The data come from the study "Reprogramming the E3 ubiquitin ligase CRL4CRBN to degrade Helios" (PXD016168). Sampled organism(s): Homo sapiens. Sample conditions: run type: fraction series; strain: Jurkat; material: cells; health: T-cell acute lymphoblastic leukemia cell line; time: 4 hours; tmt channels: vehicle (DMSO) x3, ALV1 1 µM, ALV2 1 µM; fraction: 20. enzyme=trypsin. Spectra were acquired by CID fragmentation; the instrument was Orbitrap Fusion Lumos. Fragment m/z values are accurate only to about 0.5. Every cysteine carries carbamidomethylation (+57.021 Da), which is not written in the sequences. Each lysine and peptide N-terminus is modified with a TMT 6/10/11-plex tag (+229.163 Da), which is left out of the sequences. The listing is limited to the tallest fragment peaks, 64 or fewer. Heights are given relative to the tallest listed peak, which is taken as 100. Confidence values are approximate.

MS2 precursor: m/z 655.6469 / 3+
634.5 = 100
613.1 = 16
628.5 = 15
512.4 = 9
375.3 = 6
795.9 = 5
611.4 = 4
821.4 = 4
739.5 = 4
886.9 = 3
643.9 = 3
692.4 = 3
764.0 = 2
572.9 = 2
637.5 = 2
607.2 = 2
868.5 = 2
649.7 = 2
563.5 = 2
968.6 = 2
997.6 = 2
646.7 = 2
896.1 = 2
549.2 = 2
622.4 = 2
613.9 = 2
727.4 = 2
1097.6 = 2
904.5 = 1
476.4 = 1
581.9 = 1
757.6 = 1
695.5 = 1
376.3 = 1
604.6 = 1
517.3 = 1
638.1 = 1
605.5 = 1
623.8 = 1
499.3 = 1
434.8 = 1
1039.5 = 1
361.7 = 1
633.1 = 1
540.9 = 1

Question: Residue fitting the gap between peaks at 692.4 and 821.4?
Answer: The interval measures 129.0 and matches glutamate (E), residue mass 129.0.

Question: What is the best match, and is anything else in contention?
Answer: M[Oxidation]VSEEM[Oxidation]EEQVHSIR
Confidence: 99%

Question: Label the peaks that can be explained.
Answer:
375.3 → y3+
376.3 → y3+ isotope
512.4 → y4+
572.9 → y9++
611.4 → y5+
628.5 → y10-H2O++
637.5 → y10++
649.7 → parent-H2O+++
692.4 → b4+
739.5 → y6+
795.9 → b11++
821.4 → b5+
868.5 → y7+
886.9 → b13-H2O++
1097.6 → b7+

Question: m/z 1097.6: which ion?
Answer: Peak m/z 1097.6 -> b7+: the first 7 residues (MVSEEME), charge 1+.

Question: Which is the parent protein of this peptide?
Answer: Kinesin-like protein KIF2C (KIF2C, Q99661), residues 164 to 177.